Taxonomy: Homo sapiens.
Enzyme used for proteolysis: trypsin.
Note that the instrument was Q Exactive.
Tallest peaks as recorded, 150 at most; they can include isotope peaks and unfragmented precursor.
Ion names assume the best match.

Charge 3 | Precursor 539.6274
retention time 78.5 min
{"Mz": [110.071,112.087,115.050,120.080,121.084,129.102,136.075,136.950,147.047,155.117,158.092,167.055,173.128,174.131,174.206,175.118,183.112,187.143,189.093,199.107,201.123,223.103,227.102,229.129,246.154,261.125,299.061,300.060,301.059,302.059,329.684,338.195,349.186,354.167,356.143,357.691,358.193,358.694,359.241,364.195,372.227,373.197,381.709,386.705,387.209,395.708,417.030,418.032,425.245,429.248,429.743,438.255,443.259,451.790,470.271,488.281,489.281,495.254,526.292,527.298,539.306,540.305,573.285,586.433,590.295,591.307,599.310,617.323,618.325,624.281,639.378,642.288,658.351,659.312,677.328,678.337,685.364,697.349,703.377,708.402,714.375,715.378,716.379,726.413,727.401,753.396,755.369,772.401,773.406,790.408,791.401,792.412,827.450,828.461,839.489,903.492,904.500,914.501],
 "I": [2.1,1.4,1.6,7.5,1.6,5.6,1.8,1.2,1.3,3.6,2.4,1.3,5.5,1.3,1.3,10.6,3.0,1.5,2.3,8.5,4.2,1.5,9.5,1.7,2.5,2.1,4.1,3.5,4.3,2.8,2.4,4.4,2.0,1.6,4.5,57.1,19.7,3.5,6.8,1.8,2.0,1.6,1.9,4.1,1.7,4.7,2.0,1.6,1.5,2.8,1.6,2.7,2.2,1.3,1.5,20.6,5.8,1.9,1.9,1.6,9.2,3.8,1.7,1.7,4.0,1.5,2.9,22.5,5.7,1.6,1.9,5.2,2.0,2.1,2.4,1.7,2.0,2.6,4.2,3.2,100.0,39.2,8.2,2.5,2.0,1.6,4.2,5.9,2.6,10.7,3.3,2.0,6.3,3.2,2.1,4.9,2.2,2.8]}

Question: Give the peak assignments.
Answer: 175.118 -> y1, 246.154 -> y2, 359.241 -> y3, 488.281 -> y4, 617.323 -> y5, 714.375 -> y6, 357.691 -> y6^2, 201.123 -> b2, 443.259 -> b3, 590.295 -> b4, 703.377 -> b5, 790.408 -> b6, 395.708 -> b6^2, 903.492 -> b7, 158.092 -> y1-NH3, 229.129 -> y2-NH3, 470.271 -> y4-H2O, 599.310 -> y5-H2O, 697.349 -> y6-NH3, 183.112 -> b2-H2O, 425.245 -> b3-H2O, 639.378 -> b5-CH4SO, 685.364 -> b5-H2O, 726.413 -> b6-CH4SO, 772.401 -> b6-H2O, 386.705 -> b6-H2O^2, 173.128 -> a2, 199.107 -> PE-CO internal, 227.102 -> PE internal, 261.125 -> M[Oxidation]L internal, 356.143 -> PEE internal, 112.087 -> R-NH3 immonium, 174.131 -> a2+i, 358.193 -> y6^2+i, 358.694 -> y6^2+2i, 387.209 -> b6-H2O^2+i, 489.281 -> y4+i, 618.325 -> y5+i, 715.378 -> y6+i, 716.379 -> y6+2i, 773.406 -> b6-H2O+i, 904.500 -> b7+i

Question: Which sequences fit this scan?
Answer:
1. LSK[GG]M[Oxidation]LSLPEELAR (firm)